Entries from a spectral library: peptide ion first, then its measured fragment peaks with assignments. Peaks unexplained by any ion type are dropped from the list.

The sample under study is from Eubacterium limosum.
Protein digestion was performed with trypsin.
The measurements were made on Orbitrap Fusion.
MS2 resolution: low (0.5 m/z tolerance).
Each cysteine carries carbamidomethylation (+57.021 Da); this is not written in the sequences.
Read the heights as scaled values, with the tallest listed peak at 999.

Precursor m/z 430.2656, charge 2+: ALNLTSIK
147.16 32 y1
157.12 211 a2
185.12 237 b2
260.17 15 y2
299.15 73 b3
338.33 66 y6(2+)
347.24 59 y3
384.32 40 a4
412.31 134 b4
413.29 29 b4 iso1
421.10 341 parent-H2O(2+)
448.30 166 y4
449.23 28 y4 iso1
513.27 37 b5
561.37 136 y5
562.40 34 y5 iso1
658.48 21 y6-NH3
675.44 999 y6
676.39 282 y6 iso1
695.47 22 b7-H2O
Match probability: 0.99

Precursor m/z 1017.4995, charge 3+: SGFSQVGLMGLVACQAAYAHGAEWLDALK
606.40 64 b6
663.38 37 b7
776.50 31 b8
890.62 34 b9-NH3
907.59 93 b9
908.46 63 b9 iso1
937.99 210 y17(2+)
987.64 214 y18(2+)
1044.23 121 y19(2+)
1072.79 463 y20(2+)
1077.73 52 b11
1138.31 358 y21(2+)
1176.63 40 b12
1223.37 999 y23(2+)
1247.93 78 b13
1248.78 49 b13 iso1
1273.04 371 y24(2+)
1380.29 82 y26(2+)
Match probability: 0.99

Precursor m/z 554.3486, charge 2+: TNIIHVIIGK
186.20 138 y2-H2O
204.19 132 y2
216.21 716 b2
317.24 224 y3
329.18 425 b3
430.32 198 y4
442.30 122 b4
447.00 421 y8(2+)
529.41 255 y5
530.35 93 y5 iso1
545.63 605 parent-H2O(2+)
579.43 143 b5
666.47 835 y6
667.49 318 y6 iso1
678.48 177 b6
779.51 999 y7
780.64 420 y7 iso1
791.54 291 b7
792.45 137 b7 iso1
892.64 429 y8
893.70 200 y8 iso1
904.65 337 b8
905.62 172 b8 iso1
961.61 87 b9
Match probability: 0.99